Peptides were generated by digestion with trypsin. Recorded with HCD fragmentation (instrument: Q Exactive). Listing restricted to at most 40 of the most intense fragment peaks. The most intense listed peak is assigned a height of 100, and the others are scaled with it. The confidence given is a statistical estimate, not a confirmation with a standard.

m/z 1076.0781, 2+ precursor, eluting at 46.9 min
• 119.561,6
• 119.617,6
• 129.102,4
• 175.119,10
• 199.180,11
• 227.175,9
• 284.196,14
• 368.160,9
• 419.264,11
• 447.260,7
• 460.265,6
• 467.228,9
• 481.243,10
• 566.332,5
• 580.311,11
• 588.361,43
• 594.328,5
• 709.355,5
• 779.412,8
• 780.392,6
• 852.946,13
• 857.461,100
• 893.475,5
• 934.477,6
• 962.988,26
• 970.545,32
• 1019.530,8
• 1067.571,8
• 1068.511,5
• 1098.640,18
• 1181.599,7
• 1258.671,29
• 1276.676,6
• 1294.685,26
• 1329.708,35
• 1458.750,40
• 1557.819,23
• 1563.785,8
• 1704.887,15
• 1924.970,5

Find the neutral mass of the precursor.
Take the m/z, subtract 1.00728, multiply what remains by 2, and you get 2150.142 Da.

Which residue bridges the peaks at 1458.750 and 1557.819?
The separation is 99.069, consistent with valine (V) at residue mass 99.068.

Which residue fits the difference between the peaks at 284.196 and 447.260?
The distance between the peaks is 163.064, which fits the residue mass of tyrosine (Y), 163.063.

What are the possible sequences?
IIGYFVEAC(cam)KLPGDKWVR (0.99)

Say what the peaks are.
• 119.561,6 [?]
• 119.617,6 [?]
• 129.102,4 [?]
• 175.119,10 [y1]
• 199.180,11 [a2]
• 227.175,9 [b2]
• 284.196,14 [b3]
• 368.160,9 [internal GYF]
• 419.264,11 [a4]
• 447.260,7 [b4]
• 460.265,6 [y3]
• 467.228,9 [internal GYFV]
• 481.243,10 [internal IGYF]
• 566.332,5 [a5]
• 580.311,11 [?]
• 588.361,43 [y4]
• 594.328,5 [b5]
• 709.355,5 [?]
• 779.412,8 [y13++]
• 780.392,6 [?]
• 852.946,13 [y14++]
• 857.461,100 [y7]
• 893.475,5 [b8]
• 934.477,6 [y15++]
• 962.988,26 [y16++]
• 970.545,32 [y8]
• 1019.530,8 [y17++]
• 1067.571,8 [?]
• 1068.511,5 [?]
• 1098.640,18 [y9]
• 1181.599,7 [b10]
• 1258.671,29 [y10]
• 1276.676,6 [b11-H2O]
• 1294.685,26 [b11]
• 1329.708,35 [y11]
• 1458.750,40 [y12]
• 1557.819,23 [y13]
• 1563.785,8 [b14]
• 1704.887,15 [y14]
• 1924.970,5 [y16]